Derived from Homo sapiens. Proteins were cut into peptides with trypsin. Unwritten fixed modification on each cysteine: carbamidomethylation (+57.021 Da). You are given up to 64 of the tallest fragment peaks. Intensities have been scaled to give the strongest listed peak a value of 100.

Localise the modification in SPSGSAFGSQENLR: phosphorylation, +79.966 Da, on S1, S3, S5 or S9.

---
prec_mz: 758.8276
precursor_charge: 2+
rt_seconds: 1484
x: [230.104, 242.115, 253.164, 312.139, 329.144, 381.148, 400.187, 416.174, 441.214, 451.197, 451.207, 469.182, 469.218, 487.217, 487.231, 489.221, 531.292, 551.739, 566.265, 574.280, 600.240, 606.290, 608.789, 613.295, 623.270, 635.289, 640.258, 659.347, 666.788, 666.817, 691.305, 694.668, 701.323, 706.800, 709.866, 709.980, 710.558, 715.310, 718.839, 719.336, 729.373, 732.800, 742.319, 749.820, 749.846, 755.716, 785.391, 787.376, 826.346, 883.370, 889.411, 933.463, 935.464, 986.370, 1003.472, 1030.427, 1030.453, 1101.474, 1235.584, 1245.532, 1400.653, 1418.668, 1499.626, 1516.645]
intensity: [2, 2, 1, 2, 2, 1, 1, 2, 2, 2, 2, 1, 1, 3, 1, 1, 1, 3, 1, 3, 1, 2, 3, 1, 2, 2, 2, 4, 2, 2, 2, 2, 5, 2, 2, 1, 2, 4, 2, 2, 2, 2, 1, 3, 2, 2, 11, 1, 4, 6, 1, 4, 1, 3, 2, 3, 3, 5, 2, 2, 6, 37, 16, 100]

The ion evidence from y6 at 826.346, y7 at 883.370 and y9 at 1101.474 matches a modified S9 and not a modification on S5. y6 at 826.346, y7 at 883.370 and y9 at 1101.474 can be explained by S9 but not by S3. On the basis of y6 at 826.346, y7 at 883.370 and y9 at 1101.474, the site that fits is S9, not S1. The site is S9, that is, SPSGSAFGS(ph)QENLR.

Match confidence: confident, 99%
Fragment matches:
m/z 1516.645: p
m/z 785.391: y7-H3PO4
m/z 883.370: y7
m/z 1101.474: y9
m/z 826.346: y6
m/z 659.347: y5
m/z 715.310: y13^2+
m/z 1030.427: y8
m/z 574.280: y11-H3PO4^2+
m/z 487.217: b6
m/z 749.820: p-H2O^2+
m/z 986.370: b10
m/z 416.174: b5
m/z 329.144: b4
m/z 691.305: b8
m/z 242.115: PSG internal
m/z 666.788: y12^2+
m/z 623.270: y11^2+
m/z 1245.532: y11
m/z 706.800: y13-NH3^2+
m/z 531.292: y4